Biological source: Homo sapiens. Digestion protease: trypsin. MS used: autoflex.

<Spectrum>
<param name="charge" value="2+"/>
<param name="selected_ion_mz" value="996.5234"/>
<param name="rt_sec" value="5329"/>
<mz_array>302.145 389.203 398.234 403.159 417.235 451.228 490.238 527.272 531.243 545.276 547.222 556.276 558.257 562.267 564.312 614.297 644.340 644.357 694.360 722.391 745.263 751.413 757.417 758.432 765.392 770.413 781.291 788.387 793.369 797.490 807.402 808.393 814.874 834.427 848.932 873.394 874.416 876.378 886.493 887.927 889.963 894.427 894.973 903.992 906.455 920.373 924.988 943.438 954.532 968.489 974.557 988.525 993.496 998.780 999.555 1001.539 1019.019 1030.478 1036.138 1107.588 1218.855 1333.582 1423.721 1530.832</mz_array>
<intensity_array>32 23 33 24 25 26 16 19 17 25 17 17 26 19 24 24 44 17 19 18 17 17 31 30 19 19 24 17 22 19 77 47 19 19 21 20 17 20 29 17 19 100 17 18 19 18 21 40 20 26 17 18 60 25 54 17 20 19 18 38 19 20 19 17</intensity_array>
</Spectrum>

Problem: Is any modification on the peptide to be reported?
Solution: Yes, the peptide carries oxidation on M5.

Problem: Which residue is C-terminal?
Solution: Arginine [R].

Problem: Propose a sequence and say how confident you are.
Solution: ANIVM(+15.99)VLEIVSGGELFER (confidence 99%)

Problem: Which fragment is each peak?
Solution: 398.234 is b4; 451.228 is y3; 527.272 is b5-H2O; 545.276 is b5; 564.312 is y4; 644.340 is b6; 757.417 is b7; 807.402 is y7; 894.427 is y8; 894.973 is y16-H2O++; 903.992 is y16++; 993.496 is y9; 999.555 is b9

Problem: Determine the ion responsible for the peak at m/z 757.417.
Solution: m/z 757.417 is b7: the first 7 residues (ANIVMVL), charge 1+.

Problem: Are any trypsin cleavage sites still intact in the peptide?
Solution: Count: 0.